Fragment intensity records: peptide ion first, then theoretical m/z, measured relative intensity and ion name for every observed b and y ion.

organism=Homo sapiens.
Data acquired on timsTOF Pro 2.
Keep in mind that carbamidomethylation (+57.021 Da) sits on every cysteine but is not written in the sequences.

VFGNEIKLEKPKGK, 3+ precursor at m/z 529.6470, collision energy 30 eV
304.166 : 60 [b3];
332.229 : 100 [y3];
429.282 : 68 [y4];
557.377 : 41 [y5];
628.356 : 11 [b11^2];
642.388 : 63 [y11^2];
670.898 : 65 [y12^2];
686.420 : 24 [y6];
744.433 : 48 [y13^2];
799.504 : 52 [y7];
927.599 : 11 [y8];
1040.683 : 47 [y9];
1283.768 : 11 [y11]

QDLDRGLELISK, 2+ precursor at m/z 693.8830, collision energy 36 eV
234.145 : 100 [y2];
244.093 : 34 [b2];
347.229 : 43 [y3];
357.177 : 61 [b3];
460.313 : 71 [y4];
472.204 : 13 [b4];
628.305 : 14 [b5];
798.410 : 14 [b7];
915.562 : 87 [y8];
927.453 : 45 [b8];
1040.537 : 95 [b9];
1153.621 : 14 [b10];
1240.653 : 32 [b11]

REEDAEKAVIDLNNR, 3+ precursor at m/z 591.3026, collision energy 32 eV
516.289 : 20 [y4];
521.804 : 100 [y9^2];
530.221 : 17 [b4];
601.258 : 45 [b5];
631.316 : 37 [y5];
730.300 : 37 [b6];
742.373 : 18 [b13^2];
744.400 : 35 [y6];
843.468 : 40 [y7];
858.395 : 22 [b7];
914.505 : 42 [y8];
929.432 : 60 [b8]

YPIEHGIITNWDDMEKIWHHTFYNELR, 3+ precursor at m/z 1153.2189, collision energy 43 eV
288.203 : 100 [y2];
503.250 : 44 [b4];
694.352 : 34 [y5];
701.836 : 53 [y10^2];
1079.527 : 53 [y8];
1217.555 : 37 [y18^2];
1309.118 : 15 [b21^2];
1439.695 : 38 [b12]

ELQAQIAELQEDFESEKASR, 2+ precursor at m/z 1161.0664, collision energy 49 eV
262.151 : 65 [y2];
333.188 : 67 [y3];
371.193 : 19 [b3];
570.288 : 19 [b5];
683.372 : 18 [b6];
883.452 : 18 [b8];
953.469 : 18 [y8];
1197.538 : 40 [y10];
1325.597 : 100 [y11];
1438.681 : 46 [y12];
1567.724 : 39 [y13];
1638.761 : 21 [y14]

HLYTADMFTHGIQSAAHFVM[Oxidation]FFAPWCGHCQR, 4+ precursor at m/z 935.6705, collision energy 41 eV
251.150 : 66 [b2];
303.178 : 22 [y2];
329.148 : 15 [y5^2];
409.163 : 43 [y6^2];
414.214 : 4 [b3];
416.687 : 11 [b7^2];
463.208 : 9 [y3];
490.221 : 34 [b8^2];
502.203 : 5 [y7^2];
515.261 : 27 [b4];
540.745 : 17 [b9^2];
550.729 : 5 [y8^2];
586.248 : 15 [y9^2];
586.298 : 25 [b5];
600.267 : 5 [y4];
609.274 : 35 [b10^2];
637.785 : 100 [b11^2];
657.289 : 36 [y5];
694.327 : 30 [b12^2];
701.325 : 35 [b6];
758.356 : 9 [b13^2];
801.872 : 9 [b14^2];
806.834 : 6 [y12^2];
817.319 : 42 [y6];
832.366 : 24 [b7];
837.391 : 29 [b15^2];
856.368 : 19 [y13^2];
872.909 : 9 [b16^2];
929.902 : 17 [y14^2];
941.439 : 24 [b17^2];
979.434 : 22 [b8];
998.432 : 11 [y15^2];
1003.398 : 27 [y7];
1014.973 : 41 [b18^2];
1064.507 : 28 [b19^2];
1069.469 : 36 [y17^2];
1080.482 : 23 [b9];
1100.451 : 9 [y8];
1112.985 : 5 [y18^2];
1138.025 : 5 [b20^2];
1177.014 : 9 [y19^2];
1217.541 : 16 [b10];
1233.556 : 10 [y20^2];
1262.067 : 35 [y21^2];
1285.093 : 9 [b22^2];
1330.596 : 23 [y22^2];
1381.120 : 12 [y23^2];
1387.646 : 9 [b12];
1454.655 : 8 [y24^2];
1462.178 : 12 [b25^2];
1570.704 : 10 [b27^2];
1612.661 : 23 [y12]

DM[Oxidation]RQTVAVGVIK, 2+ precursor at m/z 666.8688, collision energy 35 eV
260.197 : 55 [y2];
359.265 : 22 [y3];
416.287 : 43 [y4];
547.229 : 39 [b4];
586.392 : 100 [y6];
747.345 : 76 [b6];
818.383 : 53 [b7];
917.451 : 49 [b8];
974.472 : 39 [b9];
1073.541 : 59 [b10];
1186.625 : 86 [b11]

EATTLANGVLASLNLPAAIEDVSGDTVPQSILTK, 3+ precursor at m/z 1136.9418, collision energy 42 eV
248.160 : 95 [y2];
361.245 : 76 [y3];
474.329 : 45 [y4];
516.266 : 45 [b5];
561.361 : 67 [y5];
587.304 : 18 [b6];
689.419 : 20 [y6];
786.472 : 100 [y7];
857.436 : 18 [b9];
885.540 : 78 [y8];
971.012 : 65 [y19^2];
986.588 : 85 [y9];
1027.554 : 18 [y20^2];
1041.557 : 87 [b11];
1101.615 : 42 [y10];
1158.636 : 69 [y11];
1245.668 : 42 [y12];
1276.695 : 22 [y25^2];
1344.737 : 20 [y13];
1355.717 : 18 [b14];
1459.764 : 18 [y14];
1468.801 : 49 [b15]